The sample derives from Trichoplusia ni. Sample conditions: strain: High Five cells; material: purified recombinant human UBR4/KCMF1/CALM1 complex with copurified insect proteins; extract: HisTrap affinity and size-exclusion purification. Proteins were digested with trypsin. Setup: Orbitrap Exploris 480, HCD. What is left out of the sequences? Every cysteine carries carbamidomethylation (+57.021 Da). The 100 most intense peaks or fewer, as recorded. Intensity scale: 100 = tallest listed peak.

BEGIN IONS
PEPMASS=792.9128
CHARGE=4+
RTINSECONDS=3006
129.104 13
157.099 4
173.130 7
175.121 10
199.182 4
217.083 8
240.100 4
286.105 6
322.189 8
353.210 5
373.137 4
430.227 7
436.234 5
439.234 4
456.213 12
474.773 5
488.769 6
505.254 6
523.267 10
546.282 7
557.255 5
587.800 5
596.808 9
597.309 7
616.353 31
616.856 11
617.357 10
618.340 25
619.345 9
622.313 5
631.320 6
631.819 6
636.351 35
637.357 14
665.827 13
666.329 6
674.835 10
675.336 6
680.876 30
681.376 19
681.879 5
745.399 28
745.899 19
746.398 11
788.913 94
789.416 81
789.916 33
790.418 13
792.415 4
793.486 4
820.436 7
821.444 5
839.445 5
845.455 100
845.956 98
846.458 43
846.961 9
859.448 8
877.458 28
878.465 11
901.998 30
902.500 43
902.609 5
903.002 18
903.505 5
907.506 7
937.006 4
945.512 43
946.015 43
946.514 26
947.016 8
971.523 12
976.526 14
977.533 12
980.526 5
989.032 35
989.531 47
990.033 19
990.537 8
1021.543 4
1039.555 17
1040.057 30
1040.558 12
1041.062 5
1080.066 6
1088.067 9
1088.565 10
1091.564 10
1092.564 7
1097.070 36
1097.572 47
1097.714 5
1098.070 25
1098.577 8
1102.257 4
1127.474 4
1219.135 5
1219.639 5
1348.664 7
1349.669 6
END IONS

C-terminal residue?
That is arginine (R).

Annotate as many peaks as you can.
y1 175.121 | y9 907.506 | y12²⁺ 616.353 | y13²⁺ 680.876 | y14²⁺ 745.399 | y15²⁺ 788.913 | y16²⁺ 845.455 | y17²⁺ 901.998 | y18²⁺ 945.512 | y19²⁺ 989.032 | y20²⁺ 1039.555 | y21²⁺ 1097.070 | b3 322.189 | b5 436.234 | b6 523.267 | b7 636.351 | b9 820.436 | b10 877.458 | b10²⁺ 439.234 | b11 976.526 | b11²⁺ 488.769 | b12 1091.564 | b12²⁺ 546.282 | b13²⁺ 596.808 | y19-NH3²⁺ 980.526 | y21-H2O²⁺ 1088.067 | b6-H2O 505.254 | b7-H2O 618.340 | b10-H2O 859.448 | b10-H2O²⁺ 430.227 | b13-H2O²⁺ 587.800 | b14-H2O²⁺ 631.320 | b15-H2O 1348.664 | b15-H2O²⁺ 674.835 | internal-GV-CO 129.104 | internal-GV 157.099 | internal-DT 217.083 | internal-PSGVD 456.213 | b13²⁺ iso1 597.309 | y12²⁺ iso1 616.856 | y12²⁺ iso2 617.357 | b7-H2O iso1 619.345 | b14-H2O²⁺ iso1 631.819 | b7 iso1 637.357 | b15-H2O²⁺ iso1 675.336 | y13²⁺ iso1 681.376 | y13²⁺ iso2 681.879 | y14²⁺ iso1 745.899 | y14²⁺ iso2 746.398 | y15²⁺ iso1 789.416 | y15²⁺ iso2 789.916 | y15²⁺ iso3 790.418 | b9 iso1 821.444 | y16²⁺ iso1 845.956 | y16²⁺ iso2 846.458 | y16²⁺ iso3 846.961 | b10 iso1 878.465 | y17²⁺ iso1 902.500 | y17²⁺ iso2 903.002 | y17²⁺ iso3 903.505 | y18²⁺ iso1 946.015 | y18²⁺ iso2 946.514 | y18²⁺ iso3 947.016 | b11 iso1 977.533 | y19²⁺ iso1 989.531 | y19²⁺ iso2 990.033 | y19²⁺ iso3 990.537 | y20²⁺ iso1 1040.057 | y20²⁺ iso2 1040.558 | y20²⁺ iso3 1041.062 | y21-H2O²⁺ iso1 1088.565 | b12 iso1 1092.564 | y21²⁺ iso1 1097.572 | y21²⁺ iso2 1098.070 | y21²⁺ iso3 1098.577 | b15-H2O iso1 1349.669

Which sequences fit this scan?
AIHGGSLPSGVDTSSLLSEEPARGAGYLATVR (confidence 0.99)

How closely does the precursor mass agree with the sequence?
From the calculated m/z, 792.9126, an error of +0.3 ppm follows.

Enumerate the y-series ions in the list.
y1, y9, y12, y13, y14, y15, y16, y17, y18, y19, y20 and y21.